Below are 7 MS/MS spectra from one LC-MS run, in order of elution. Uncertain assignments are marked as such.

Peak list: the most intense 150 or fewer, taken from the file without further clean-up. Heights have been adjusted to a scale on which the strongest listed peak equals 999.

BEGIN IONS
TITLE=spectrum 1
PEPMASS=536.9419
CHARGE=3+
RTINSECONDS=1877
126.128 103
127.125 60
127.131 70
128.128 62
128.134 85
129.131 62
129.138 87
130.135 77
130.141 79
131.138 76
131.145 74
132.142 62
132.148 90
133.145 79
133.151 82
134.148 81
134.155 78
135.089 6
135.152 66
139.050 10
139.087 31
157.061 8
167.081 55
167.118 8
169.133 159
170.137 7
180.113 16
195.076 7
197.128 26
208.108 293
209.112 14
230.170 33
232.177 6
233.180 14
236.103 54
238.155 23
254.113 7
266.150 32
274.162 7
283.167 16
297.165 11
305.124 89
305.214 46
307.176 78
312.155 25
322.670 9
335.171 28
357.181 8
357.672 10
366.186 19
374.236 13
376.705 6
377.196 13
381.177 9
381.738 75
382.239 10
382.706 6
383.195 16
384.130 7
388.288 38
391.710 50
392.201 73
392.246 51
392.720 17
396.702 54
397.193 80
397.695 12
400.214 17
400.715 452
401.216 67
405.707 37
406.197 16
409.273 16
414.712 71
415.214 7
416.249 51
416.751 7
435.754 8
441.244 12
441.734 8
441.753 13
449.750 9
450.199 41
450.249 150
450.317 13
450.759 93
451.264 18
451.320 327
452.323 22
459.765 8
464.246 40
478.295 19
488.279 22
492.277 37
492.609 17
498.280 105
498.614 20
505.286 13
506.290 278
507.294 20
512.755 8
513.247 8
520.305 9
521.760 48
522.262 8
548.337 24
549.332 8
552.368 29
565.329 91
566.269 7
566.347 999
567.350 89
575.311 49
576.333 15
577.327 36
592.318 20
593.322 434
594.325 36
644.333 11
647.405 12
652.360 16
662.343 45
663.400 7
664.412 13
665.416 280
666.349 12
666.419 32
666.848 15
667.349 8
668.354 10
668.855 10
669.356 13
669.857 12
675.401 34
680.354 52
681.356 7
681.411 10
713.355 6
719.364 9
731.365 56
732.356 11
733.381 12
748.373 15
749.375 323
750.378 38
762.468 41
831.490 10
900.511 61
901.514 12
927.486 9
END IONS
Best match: [+304.2071]-SNSSS[+79.9663]PVDK[+304.2071]
Posterior probability: 99%
Could also be: none
Modifications: a TMTpro tag on the N-terminus, phosphorylation on S5 and a TMTpro tag on K9 | Explained intensity: 62%
Annotated peaks: {"451.320": "y1", "566.347": "y2", "665.416": "y3", "762.468": "y4", "381.738": "y4++", "392.246": "b1", "506.290": "b2", "593.322": "b3", "680.354": "b4", "548.337": "y2-H2O", "647.405": "y3-H2O", "831.490": "y5-H3PO4", "416.249": "y5-H3PO4++", "459.765": "y6-H3PO4++", "488.279": "b2-H2O", "575.311": "b3-H2O", "662.343": "b4-H2O", "749.375": "b5-H3PO4", "478.295": "a2", "565.329": "a3", "652.360": "a4", "169.133": "int(PV-CO)", "197.128": "int(PV)", "312.155": "int(PVD)", "305.214": "whole tag", "126.128": "tag reporter", "127.125": "tag reporter", "127.131": "tag reporter", "128.128": "tag reporter", "128.134": "tag reporter", "129.131": "tag reporter", "129.138": "tag reporter", "130.135": "tag reporter", "130.141": "tag reporter", "131.138": "tag reporter", "131.145": "tag reporter", "132.142": "tag reporter", "132.148": "tag reporter", "133.145": "tag reporter", "133.151": "tag reporter", "134.148": "tag reporter", "134.155": "tag reporter", "135.152": "tag reporter", "170.137": "int(PV-CO) isotope", "382.239": "y4++ isotope", "416.751": "y5-H3PO4++ isotope", "452.323": "y1 isotope", "507.294": "b2 isotope", "567.350": "y2 isotope", "594.325": "b3 isotope", "666.419": "y3 isotope", "681.356": "b4 isotope", "750.378": "b5-H3PO4 isotope"}

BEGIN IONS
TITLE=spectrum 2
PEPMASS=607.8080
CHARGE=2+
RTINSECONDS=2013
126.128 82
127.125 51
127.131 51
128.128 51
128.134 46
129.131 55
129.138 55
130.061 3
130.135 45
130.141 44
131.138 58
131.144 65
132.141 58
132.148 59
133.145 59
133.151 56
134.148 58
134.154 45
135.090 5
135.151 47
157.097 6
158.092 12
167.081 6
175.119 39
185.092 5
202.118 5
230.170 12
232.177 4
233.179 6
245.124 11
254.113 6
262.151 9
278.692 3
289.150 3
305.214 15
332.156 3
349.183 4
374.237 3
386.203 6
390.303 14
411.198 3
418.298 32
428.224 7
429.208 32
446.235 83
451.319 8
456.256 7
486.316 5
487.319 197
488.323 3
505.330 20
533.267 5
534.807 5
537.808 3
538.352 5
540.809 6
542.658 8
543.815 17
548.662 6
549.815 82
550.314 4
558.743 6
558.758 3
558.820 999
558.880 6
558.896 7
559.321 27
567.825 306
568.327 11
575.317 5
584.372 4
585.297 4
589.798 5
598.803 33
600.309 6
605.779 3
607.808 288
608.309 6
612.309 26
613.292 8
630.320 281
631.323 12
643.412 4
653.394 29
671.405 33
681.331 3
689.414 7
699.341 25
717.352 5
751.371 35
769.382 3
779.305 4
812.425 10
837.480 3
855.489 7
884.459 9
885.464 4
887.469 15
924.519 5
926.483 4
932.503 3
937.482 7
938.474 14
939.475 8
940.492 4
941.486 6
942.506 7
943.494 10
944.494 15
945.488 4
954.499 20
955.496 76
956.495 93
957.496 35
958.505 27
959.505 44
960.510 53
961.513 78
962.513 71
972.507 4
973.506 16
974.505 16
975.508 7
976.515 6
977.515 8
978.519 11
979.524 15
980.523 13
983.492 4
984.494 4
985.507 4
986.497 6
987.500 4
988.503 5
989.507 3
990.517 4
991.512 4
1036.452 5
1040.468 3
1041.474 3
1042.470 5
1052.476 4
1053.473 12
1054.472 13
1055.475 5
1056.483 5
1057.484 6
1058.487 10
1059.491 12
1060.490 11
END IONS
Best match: [+304.2071]-LS[+79.9663]PSPSSR
Posterior probability: 95%
Could also be: none
Modifications: a TMTpro tag on the N-terminus and phosphorylation on S2 | Explained intensity: 69%
Annotated peaks: {"175.119": "y1", "262.151": "y2", "349.183": "y3", "446.235": "y4", "533.267": "y5", "630.320": "y6", "418.298": "b1", "585.297": "b2", "769.382": "b4", "158.092": "y1-NH3", "245.124": "y2-NH3", "332.156": "y3-NH3", "428.224": "y4-H2O", "429.208": "y4-NH3", "612.309": "y6-H2O", "613.292": "y6-NH3", "699.341": "y7-H3PO4", "779.305": "y7-H2O", "487.319": "b2-H3PO4", "584.372": "b3-H3PO4", "671.405": "b4-H3PO4", "751.371": "b4-H2O", "855.489": "b6-H3PO4", "942.506": "b7-H3PO4", "390.303": "a1", "558.820": "prec-H3PO4++", "598.803": "prec-H2O++", "607.808": "prec++", "157.097": "int(PS-CO)", "167.081": "int(PS-H2O)", "185.092": "int(PS)", "305.214": "whole tag", "126.128": "tag reporter", "127.125": "tag reporter", "127.131": "tag reporter", "128.128": "tag reporter", "128.134": "tag reporter", "129.131": "tag reporter", "129.138": "tag reporter", "130.135": "tag reporter", "130.141": "tag reporter", "131.138": "tag reporter", "131.144": "tag reporter", "132.141": "tag reporter", "132.148": "tag reporter", "133.145": "tag reporter", "133.151": "tag reporter", "134.148": "tag reporter", "134.154": "tag reporter", "135.151": "tag reporter", "488.323": "b2-H3PO4 isotope", "559.321": "prec-H3PO4++ isotope", "608.309": "prec++ isotope", "631.323": "y6 isotope"}

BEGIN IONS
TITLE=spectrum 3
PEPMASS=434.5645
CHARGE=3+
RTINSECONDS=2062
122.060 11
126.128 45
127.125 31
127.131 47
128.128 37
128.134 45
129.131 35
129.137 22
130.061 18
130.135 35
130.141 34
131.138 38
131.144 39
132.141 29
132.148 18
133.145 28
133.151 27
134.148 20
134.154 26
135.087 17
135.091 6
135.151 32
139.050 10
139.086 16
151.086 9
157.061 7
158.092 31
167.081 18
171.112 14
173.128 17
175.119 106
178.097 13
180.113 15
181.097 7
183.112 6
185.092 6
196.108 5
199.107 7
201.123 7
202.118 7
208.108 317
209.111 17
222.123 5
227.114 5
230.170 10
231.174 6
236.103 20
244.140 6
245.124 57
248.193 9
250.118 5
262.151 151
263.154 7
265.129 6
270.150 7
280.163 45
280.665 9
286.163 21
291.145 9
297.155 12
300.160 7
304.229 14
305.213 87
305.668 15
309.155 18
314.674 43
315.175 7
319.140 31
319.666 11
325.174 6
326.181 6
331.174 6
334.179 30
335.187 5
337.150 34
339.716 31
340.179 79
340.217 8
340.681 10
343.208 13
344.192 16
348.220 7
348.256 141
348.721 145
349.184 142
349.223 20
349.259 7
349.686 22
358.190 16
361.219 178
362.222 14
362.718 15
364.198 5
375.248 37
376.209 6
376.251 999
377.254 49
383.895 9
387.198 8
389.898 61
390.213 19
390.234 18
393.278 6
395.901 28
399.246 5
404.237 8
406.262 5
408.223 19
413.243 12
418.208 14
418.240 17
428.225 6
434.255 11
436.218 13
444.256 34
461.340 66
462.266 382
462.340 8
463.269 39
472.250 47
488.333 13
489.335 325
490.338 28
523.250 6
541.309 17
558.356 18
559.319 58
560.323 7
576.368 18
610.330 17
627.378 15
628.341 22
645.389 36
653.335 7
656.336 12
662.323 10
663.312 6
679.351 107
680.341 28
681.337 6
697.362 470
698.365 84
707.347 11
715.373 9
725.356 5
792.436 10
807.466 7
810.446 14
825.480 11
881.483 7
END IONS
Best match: [+304.2071]-AISS[+79.9663]PTVSR
Posterior probability: 98%
Could also be: none
Modifications: a TMTpro tag on the N-terminus and phosphorylation on S4 | Explained intensity: 60%
Annotated peaks: {"175.119": "y1", "262.151": "y2", "361.219": "y3", "462.266": "y4", "559.319": "y5", "280.163": "y5++", "376.251": "b1", "489.335": "b2", "576.368": "b3", "158.092": "y1-NH3", "244.140": "y2-H2O", "245.124": "y2-NH3", "343.208": "y3-H2O", "344.192": "y3-NH3", "444.256": "y4-H2O", "541.309": "y5-H2O", "628.341": "y6-H3PO4", "314.674": "y6-H3PO4++", "715.373": "y7-H3PO4", "358.190": "y7-H3PO4++", "558.356": "b3-H2O", "645.389": "b4-H3PO4", "725.356": "b4-H2O", "348.256": "a1", "461.340": "a2", "171.112": "int(PT-CO)", "173.128": "int(IS-CO)", "181.097": "int(PT-H2O)", "183.112": "int(IS-H2O)", "199.107": "int(PT)", "201.123": "int(IS)", "305.213": "whole tag", "126.128": "tag reporter", "127.125": "tag reporter", "127.131": "tag reporter", "128.128": "tag reporter", "128.134": "tag reporter", "129.131": "tag reporter", "129.137": "tag reporter", "130.135": "tag reporter", "130.141": "tag reporter", "131.138": "tag reporter", "131.144": "tag reporter", "132.141": "tag reporter", "132.148": "tag reporter", "133.145": "tag reporter", "133.151": "tag reporter", "134.148": "tag reporter", "134.154": "tag reporter", "135.151": "tag reporter", "263.154": "y2 isotope", "280.665": "y5++ isotope", "315.175": "y6-H3PO4++ isotope", "362.222": "y3 isotope", "377.254": "b1 isotope", "462.340": "a2 isotope", "463.269": "y4 isotope", "490.338": "b2 isotope", "560.323": "y5 isotope"}

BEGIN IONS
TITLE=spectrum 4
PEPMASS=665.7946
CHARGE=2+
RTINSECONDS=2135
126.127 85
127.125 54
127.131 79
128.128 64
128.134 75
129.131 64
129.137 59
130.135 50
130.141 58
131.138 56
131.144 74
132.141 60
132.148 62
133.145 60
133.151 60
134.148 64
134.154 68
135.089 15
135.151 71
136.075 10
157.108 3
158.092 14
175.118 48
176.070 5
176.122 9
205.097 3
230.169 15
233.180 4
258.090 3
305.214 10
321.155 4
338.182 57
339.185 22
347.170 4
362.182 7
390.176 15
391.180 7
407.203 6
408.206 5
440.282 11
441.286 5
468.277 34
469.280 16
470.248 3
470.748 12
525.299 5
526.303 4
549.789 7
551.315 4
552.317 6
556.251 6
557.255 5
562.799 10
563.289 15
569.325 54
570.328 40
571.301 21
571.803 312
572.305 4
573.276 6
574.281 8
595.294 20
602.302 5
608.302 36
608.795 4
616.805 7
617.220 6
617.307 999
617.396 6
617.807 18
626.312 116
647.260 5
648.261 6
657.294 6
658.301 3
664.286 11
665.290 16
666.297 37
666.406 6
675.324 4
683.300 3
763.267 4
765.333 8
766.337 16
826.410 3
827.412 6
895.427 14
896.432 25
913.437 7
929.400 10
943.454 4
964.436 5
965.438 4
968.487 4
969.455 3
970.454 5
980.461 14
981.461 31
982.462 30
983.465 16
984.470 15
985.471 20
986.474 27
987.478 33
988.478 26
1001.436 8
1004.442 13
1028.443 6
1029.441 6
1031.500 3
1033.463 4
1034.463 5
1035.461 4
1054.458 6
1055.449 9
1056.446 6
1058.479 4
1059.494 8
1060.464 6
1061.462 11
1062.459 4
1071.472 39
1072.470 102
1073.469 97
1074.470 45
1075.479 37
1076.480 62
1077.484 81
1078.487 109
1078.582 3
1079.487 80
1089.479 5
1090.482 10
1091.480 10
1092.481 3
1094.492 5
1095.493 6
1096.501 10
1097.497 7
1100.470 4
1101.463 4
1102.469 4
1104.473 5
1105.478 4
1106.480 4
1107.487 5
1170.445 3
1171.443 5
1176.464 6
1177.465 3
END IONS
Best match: [+304.2071]-YTPC[+57.0215]S[+79.9663]YR
Posterior probability: 85%
Could also be: none
Modifications: a TMTpro tag on the N-terminus, carbamidomethylation on C4 and phosphorylation on S5 | Explained intensity: 34%
Annotated peaks: {"175.118": "y1", "338.182": "y2", "468.277": "b1", "569.325": "b2", "826.410": "b4", "157.108": "y1-H2O", "158.092": "y1-NH3", "321.155": "y2-NH3", "407.203": "y3-H3PO4", "765.333": "y6-H3PO4", "551.315": "b2-H2O", "895.427": "b5-H3PO4", "1058.479": "b6-H3PO4", "440.282": "a1", "616.805": "prec-H3PO4++", "657.294": "prec-NH3++", "136.075": "imm. Y", "305.214": "whole tag", "126.127": "tag reporter", "127.125": "tag reporter", "127.131": "tag reporter", "128.128": "tag reporter", "128.134": "tag reporter", "129.131": "tag reporter", "129.137": "tag reporter", "130.135": "tag reporter", "130.141": "tag reporter", "131.138": "tag reporter", "131.144": "tag reporter", "132.141": "tag reporter", "132.148": "tag reporter", "133.145": "tag reporter", "133.151": "tag reporter", "134.148": "tag reporter", "134.154": "tag reporter", "135.151": "tag reporter", "176.122": "y1 isotope", "339.185": "y2 isotope", "441.286": "a1 isotope", "469.280": "b1 isotope", "570.328": "b2 isotope"}

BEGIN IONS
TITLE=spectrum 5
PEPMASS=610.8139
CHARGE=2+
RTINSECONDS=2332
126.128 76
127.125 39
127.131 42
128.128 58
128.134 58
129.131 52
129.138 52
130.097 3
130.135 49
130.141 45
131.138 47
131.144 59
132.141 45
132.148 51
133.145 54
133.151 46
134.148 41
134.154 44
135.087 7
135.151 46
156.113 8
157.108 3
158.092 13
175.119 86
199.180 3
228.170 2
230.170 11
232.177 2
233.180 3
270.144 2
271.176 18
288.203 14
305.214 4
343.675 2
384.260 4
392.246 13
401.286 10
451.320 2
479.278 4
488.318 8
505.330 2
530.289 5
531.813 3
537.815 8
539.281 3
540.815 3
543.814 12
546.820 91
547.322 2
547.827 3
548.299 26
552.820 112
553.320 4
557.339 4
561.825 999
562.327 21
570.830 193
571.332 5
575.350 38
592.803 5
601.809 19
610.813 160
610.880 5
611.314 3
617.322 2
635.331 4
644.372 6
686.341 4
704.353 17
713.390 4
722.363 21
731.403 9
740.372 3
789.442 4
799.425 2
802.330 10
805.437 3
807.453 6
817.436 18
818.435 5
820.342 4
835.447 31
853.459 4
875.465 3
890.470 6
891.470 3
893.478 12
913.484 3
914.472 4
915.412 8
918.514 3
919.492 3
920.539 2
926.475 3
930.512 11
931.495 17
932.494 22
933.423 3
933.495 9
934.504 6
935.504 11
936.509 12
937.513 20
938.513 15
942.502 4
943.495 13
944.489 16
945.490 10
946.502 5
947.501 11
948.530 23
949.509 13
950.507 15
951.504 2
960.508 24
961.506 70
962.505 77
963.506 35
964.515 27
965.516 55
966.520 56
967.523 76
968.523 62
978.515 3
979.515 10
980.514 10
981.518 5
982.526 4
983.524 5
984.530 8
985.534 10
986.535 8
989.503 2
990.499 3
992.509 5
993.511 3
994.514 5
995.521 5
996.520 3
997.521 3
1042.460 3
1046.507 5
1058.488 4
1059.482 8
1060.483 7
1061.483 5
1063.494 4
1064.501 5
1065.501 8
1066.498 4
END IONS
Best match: [+304.2071]-SSS[+79.9663]SSLLR
Posterior probability: 50%
Could also be: [+304.2071]-SS[+79.9663]SSSLLR (prob. 40%)
Localization is not certain.
Annotated peaks, assuming the first: {"175.119": "y1", "288.203": "y2", "401.286": "y3", "488.318": "y4", "575.350": "y5", "392.246": "b1", "479.278": "b2", "820.342": "b5", "933.423": "b6", "1046.507": "b7", "157.108": "y1-H2O", "158.092": "y1-NH3", "271.176": "y2-NH3", "384.260": "y3-NH3", "557.339": "y5-H2O", "644.372": "y6-H3PO4", "731.403": "y7-H3PO4", "548.299": "b3-H3PO4", "635.331": "b4-H3PO4", "722.363": "b5-H3PO4", "802.330": "b5-H2O", "835.447": "b6-H3PO4", "915.412": "b6-H2O", "948.530": "b7-H3PO4", "561.825": "prec-H3PO4++", "601.809": "prec-H2O++", "610.813": "prec++", "305.214": "whole tag", "126.128": "tag reporter", "127.125": "tag reporter", "127.131": "tag reporter", "128.128": "tag reporter", "128.134": "tag reporter", "129.131": "tag reporter", "129.138": "tag reporter", "130.135": "tag reporter", "130.141": "tag reporter", "131.138": "tag reporter", "131.144": "tag reporter", "132.141": "tag reporter", "132.148": "tag reporter", "133.145": "tag reporter", "133.151": "tag reporter", "134.148": "tag reporter", "134.154": "tag reporter", "135.151": "tag reporter", "562.327": "prec-H3PO4++ isotope", "611.314": "prec++ isotope"}

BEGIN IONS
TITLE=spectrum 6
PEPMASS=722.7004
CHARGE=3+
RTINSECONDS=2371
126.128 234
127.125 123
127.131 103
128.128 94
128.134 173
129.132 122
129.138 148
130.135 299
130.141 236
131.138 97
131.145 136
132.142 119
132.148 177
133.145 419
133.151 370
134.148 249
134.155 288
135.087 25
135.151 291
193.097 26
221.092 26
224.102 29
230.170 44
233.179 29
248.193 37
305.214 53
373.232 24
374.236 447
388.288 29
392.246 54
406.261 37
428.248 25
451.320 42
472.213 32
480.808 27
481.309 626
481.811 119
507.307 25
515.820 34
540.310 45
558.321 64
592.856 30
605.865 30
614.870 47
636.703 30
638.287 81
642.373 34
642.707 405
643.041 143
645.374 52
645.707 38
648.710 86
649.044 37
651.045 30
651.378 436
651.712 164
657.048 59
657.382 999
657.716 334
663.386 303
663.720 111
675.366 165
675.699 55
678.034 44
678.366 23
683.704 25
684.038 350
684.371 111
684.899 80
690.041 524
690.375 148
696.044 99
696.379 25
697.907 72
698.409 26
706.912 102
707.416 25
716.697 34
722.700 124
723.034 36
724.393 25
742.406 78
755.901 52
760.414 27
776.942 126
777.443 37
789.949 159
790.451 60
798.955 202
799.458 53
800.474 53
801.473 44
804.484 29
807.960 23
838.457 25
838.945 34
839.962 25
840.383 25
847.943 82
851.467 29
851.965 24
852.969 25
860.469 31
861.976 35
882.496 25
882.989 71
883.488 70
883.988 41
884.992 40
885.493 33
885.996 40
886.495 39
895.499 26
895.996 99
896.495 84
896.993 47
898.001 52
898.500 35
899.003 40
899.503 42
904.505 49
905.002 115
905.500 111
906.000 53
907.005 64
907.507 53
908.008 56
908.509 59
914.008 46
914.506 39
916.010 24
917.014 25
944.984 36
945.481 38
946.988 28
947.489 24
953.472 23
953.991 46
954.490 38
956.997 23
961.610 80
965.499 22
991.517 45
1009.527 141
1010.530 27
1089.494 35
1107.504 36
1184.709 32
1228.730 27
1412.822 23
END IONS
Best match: [+304.2071]-S[+79.9663]PSPSPTS[+79.9663]PGSLRK[+304.2071]
Posterior probability: 95%
Could also be: none
Modifications: a TMTpro tag on the N-terminus, phosphorylation on S1, phosphorylation on S8 and a TMTpro tag on K14 | Explained intensity: 44%
Annotated peaks: {"451.320": "y1", "961.610": "y6", "481.309": "y6++", "755.901": "y11++", "847.943": "y13++", "472.213": "b1", "840.383": "b5", "515.820": "y7-H3PO4++", "1228.730": "y9-H3PO4", "614.870": "y9-H3PO4++", "1412.822": "y11-H3PO4", "706.912": "y11-H3PO4++", "798.955": "y13-H3PO4++", "838.945": "y13-H2O++", "558.321": "b3-H3PO4", "638.287": "b3-H2O", "742.406": "b5-H3PO4", "1107.504": "b8-H3PO4", "690.041": "prec-H3PO4+++", "716.697": "prec-H2O+++", "722.700": "prec+++", "305.214": "whole tag", "126.128": "tag reporter", "127.125": "tag reporter", "127.131": "tag reporter", "128.128": "tag reporter", "128.134": "tag reporter", "129.132": "tag reporter", "129.138": "tag reporter", "130.135": "tag reporter", "130.141": "tag reporter", "131.138": "tag reporter", "131.145": "tag reporter", "132.142": "tag reporter", "132.148": "tag reporter", "133.145": "tag reporter", "133.151": "tag reporter", "134.148": "tag reporter", "134.155": "tag reporter", "135.151": "tag reporter", "481.811": "y6++ isotope", "690.375": "prec-H3PO4+++ isotope", "707.416": "y11-H3PO4++ isotope", "723.034": "prec+++ isotope", "799.458": "y13-H3PO4++ isotope"}

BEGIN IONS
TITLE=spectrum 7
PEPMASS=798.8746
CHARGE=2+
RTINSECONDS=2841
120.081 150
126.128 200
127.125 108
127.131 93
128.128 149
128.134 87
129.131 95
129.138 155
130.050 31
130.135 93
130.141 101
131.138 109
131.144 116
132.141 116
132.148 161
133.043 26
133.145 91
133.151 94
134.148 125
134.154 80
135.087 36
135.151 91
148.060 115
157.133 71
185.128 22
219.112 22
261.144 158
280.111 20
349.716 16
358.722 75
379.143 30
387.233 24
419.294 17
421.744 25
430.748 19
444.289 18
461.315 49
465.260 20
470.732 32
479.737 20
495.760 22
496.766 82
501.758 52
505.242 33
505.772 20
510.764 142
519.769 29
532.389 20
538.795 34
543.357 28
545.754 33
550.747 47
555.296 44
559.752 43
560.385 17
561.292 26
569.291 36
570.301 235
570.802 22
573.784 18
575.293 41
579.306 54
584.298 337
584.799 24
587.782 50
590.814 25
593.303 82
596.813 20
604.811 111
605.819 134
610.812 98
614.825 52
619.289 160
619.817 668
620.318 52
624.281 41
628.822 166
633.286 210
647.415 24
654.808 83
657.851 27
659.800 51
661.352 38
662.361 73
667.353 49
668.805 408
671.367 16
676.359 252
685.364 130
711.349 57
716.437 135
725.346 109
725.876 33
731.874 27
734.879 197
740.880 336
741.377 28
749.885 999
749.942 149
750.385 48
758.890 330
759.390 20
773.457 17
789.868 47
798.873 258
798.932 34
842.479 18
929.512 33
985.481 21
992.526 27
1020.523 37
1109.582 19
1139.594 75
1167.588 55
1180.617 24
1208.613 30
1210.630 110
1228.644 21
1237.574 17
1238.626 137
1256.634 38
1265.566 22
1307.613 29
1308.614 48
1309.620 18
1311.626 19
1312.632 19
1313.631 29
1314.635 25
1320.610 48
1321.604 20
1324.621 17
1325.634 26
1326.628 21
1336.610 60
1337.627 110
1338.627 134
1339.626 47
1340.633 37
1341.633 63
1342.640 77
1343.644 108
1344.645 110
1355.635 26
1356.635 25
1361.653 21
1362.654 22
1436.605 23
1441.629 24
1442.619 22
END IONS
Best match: [+304.2071]-RVSS[+79.9663]GSC[+57.0215]FALE
Posterior probability: 95%
Could also be: none
Modifications: a TMTpro tag on the N-terminus, phosphorylation on S4 and carbamidomethylation on C7 | Explained intensity: 59%
Annotated peaks: {"148.060": "y1", "261.144": "y2", "461.315": "b1", "560.385": "b2", "647.415": "b3", "479.737": "b6++", "559.752": "b7++", "1265.566": "b8", "633.286": "b8++", "1336.610": "b9", "668.805": "b9++", "725.346": "b10++", "130.050": "y1-H2O", "543.357": "b2-NH3", "716.437": "b4-H3PO4", "773.457": "b5-H3PO4", "387.233": "b5-H3PO4++", "430.748": "b6-H3PO4++", "470.732": "b6-H2O++", "1020.523": "b7-H3PO4", "510.764": "b7-H3PO4++", "550.747": "b7-H2O++", "1167.588": "b8-H3PO4", "584.298": "b8-H3PO4++", "624.281": "b8-H2O++", "1238.626": "b9-H3PO4", "619.817": "b9-H3PO4++", "659.800": "b9-H2O++", "676.359": "b10-H3PO4++", "532.389": "a2", "1237.574": "a8", "1308.614": "a9", "749.885": "prec-H3PO4++", "789.868": "prec-H2O++", "798.873": "prec++", "157.133": "int(AL-CO)", "185.128": "int(AL)", "219.112": "int(FA)", "379.143": "int(C[+57.0215]FA)", "120.081": "imm. F", "133.043": "imm. C(cam)", "126.128": "tag reporter", "127.125": "tag reporter", "127.131": "tag reporter", "128.128": "tag reporter", "128.134": "tag reporter", "129.131": "tag reporter", "129.138": "tag reporter", "130.135": "tag reporter", "130.141": "tag reporter", "131.138": "tag reporter", "131.144": "tag reporter", "132.141": "tag reporter", "132.148": "tag reporter", "133.145": "tag reporter", "133.151": "tag reporter", "134.148": "tag reporter", "134.154": "tag reporter", "135.151": "tag reporter", "584.799": "b8-H3PO4++ isotope", "620.318": "b9-H3PO4++ isotope", "750.385": "prec-H3PO4++ isotope", "1309.620": "a9 isotope"}

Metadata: Source organism: Homo sapiens. SDS lysis, reduction/alkylation, methanol/chloroform precipitation, Lys-C/trypsin digestion, Fe-NTA phosphopeptide enrichment, TMTpro 18plex labelling, high-pH reversed-phase fractionation into 24 fractions, LC-MS/MS on Orbitrap Ascend. Conditions of this sample: run type: fraction series; extract: Fe-NTA phosphopeptide enrichment; fraction: 4. For digestion, trypsin was used. Fragmentation by HCD; spectra measured on Orbitrap Ascend.